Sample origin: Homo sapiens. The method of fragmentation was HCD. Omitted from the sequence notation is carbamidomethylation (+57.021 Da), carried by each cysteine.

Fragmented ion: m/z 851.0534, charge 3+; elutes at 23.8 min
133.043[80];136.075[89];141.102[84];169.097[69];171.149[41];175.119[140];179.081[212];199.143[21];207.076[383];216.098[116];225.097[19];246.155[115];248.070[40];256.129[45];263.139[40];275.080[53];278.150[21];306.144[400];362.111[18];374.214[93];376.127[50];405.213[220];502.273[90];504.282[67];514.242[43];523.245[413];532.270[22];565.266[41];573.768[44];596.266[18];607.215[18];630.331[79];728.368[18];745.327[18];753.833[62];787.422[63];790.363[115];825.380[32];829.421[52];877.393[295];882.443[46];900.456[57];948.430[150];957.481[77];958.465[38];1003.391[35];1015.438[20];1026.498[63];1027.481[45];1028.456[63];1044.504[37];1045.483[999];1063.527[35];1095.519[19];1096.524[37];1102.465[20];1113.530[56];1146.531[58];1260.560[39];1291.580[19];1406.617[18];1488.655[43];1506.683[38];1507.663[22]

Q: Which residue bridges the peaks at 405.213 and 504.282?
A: Between the peaks lies a gap of 99.069, matching valine (V), for which the residue mass is 99.068.

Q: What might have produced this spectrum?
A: (carb)-YVVVSHTAGSSCNTPASCQQQAR
Confidence: 99%

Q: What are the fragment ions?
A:
mz,ion
175.119,y1
246.155,y2
374.214,y3
502.273,y4
630.331,y5
790.363,y6
877.393,y7
948.430,y8
1045.483,y9
523.245,y9++
1146.531,y10
573.768,y10++
207.076,b1
306.144,b2
405.213,b3
504.282,b4
728.368,b6
829.421,b7
900.456,b8
957.481,b9
1044.504,b10
1291.580,b12
753.833,b14++
1027.481,y9-H2O
1028.456,y9-NH3
514.242,y9-H2O++
1015.438,y19-H2O++
882.443,b8-H2O
1026.498,b10-H2O
1113.530,b11-H2O
1488.655,b14-H2O
745.327,b14-NH3++
179.081,a1
278.150,a2
141.102,int. PA-CO
169.097,int. PA
171.149,int. VV-CO
199.143,int. VV
216.098,int. NT
225.097,int. SH
248.070,int. SC
256.129,int. PAS
275.080,int. CN
362.111,int. SCN
376.127,int. CNT
133.043,Imm-C(cam)
136.075,Imm-Y

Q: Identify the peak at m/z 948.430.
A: m/z 948.430: y8, the last 8 residues (ASCQQQAR), charge 1+.